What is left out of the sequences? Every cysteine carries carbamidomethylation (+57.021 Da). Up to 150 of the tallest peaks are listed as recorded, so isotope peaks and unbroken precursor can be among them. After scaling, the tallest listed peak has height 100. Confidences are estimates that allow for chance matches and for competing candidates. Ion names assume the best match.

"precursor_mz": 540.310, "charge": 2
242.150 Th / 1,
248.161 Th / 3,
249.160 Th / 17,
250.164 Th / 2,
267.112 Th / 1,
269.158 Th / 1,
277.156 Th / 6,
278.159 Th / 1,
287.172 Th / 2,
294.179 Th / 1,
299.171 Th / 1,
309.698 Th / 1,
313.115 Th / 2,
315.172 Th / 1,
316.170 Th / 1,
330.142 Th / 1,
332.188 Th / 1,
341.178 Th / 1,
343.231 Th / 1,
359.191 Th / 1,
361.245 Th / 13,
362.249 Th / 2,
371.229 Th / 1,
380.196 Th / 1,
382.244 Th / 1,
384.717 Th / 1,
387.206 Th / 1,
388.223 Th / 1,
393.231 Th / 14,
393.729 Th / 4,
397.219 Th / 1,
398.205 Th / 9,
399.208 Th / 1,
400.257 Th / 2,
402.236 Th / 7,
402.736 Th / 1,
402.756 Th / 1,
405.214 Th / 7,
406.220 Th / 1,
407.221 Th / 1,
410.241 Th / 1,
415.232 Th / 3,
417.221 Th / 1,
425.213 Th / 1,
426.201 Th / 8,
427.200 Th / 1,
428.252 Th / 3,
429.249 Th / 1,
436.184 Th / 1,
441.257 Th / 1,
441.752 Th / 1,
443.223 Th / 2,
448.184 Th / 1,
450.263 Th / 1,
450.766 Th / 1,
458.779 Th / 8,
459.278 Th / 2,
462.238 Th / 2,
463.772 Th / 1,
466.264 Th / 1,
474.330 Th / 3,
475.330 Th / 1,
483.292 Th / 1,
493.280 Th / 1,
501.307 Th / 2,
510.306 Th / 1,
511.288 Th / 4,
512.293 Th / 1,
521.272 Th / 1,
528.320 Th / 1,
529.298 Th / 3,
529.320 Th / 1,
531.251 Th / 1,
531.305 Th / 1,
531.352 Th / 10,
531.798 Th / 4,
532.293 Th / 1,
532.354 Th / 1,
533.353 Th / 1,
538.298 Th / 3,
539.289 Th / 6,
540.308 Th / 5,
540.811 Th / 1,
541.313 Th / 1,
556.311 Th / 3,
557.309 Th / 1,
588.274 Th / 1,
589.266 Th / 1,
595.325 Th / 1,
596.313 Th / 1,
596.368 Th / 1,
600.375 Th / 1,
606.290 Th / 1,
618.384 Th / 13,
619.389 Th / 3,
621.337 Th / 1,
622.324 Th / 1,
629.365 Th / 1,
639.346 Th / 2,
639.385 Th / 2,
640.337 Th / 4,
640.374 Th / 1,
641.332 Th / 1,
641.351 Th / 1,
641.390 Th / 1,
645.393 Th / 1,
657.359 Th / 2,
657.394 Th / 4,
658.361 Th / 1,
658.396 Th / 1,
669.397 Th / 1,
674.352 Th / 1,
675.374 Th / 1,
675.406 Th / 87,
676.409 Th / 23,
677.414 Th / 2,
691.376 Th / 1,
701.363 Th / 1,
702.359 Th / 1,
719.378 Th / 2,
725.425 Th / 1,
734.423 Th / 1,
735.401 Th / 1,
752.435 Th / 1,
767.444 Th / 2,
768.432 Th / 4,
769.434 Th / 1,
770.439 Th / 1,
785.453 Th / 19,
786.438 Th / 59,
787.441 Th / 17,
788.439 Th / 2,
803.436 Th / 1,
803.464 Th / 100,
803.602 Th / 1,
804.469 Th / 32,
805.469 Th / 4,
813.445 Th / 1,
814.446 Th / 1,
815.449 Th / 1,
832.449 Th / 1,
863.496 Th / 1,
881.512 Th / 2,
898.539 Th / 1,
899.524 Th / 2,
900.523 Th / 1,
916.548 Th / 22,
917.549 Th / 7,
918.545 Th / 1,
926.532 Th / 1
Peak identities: 803.464 is y8 | 675.406 is y7 | 786.438 is y8-NH3 | 804.469 is y8 iso1 | 676.409 is y7 iso1 | 916.548 is y9 | 785.453 is y8-H2O | 249.160 is a2 | 787.441 is y8-NH3 iso1 | 393.231 is y8-H2O^2 | 361.245 is y3 | 618.384 is y6 | 531.352 is y5 | 458.779 is y9^2 | 402.236 is y8^2 | 405.214 is b3 | 917.549 is y9 iso1 | 277.156 is b2 | 540.308 is parent^2 | 657.394 is y7-H2O | 805.469 is y8 iso2 | 393.729 is y8-H2O^2 iso1 | 531.798 is parent-NH3^2 | 248.161 is y2 | 619.389 is y6 iso1 | 474.330 is y4 | 719.378 is b7 | 362.249 is y3 iso1 | 899.524 is y9-NH3 | 788.439 is y8-NH3 iso2 | 250.164 is a2 iso1 | 462.238 is b4 | 459.278 is y9^2 iso1 | 677.414 is y7 iso2 | 402.736 is y8^2 iso1 | 898.539 is y9-H2O | 242.150 is int(LQ) | 540.811 is parent^2 iso1 | 532.354 is y5 iso1 | 701.363 is b7-H2O | 450.263 is y9-NH3^2 | 691.376 is a7 | 406.220 is b3 iso1 | 918.545 is y9 iso2 | 299.171 is int(LQG) | 589.266 is b6-NH3 | 531.305 is parent-H2O^2 | 343.231 is y3-H2O | 278.159 is b2 iso1 | 600.375 is y6-H2O | 588.274 is b6-H2O | 371.229 is int(SGIL) | 606.290 is b6 | 533.353 is y5 iso2 | 330.142 is int(QGSG) | 450.766 is y9-NH3^2 iso1 | 387.206 is b3-H2O | 407.221 is b3 iso2 | 475.330 is y4 iso1 | 309.698 is y6^2 | 900.523 is y9-NH3 iso1 | 541.313 is parent^2 iso2 | 658.396 is y7-H2O iso1
First choice: YLQGSGILTK (99%)
Elemental formula: C49H82N12O15; Monoisotopic mass: 1078.6023 Da; Explained intensity: 83%; Neutral mass: 1078.605 Da; Residues whose order the peaks leave open: T9-K10

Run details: The study's record names Pichia kudriavzevii and Pichia kluyveri. The sample: material: cells from culture; treatment: mono-culture. The protease here was trypsin. MS/MS acquired on timsTOF Pro.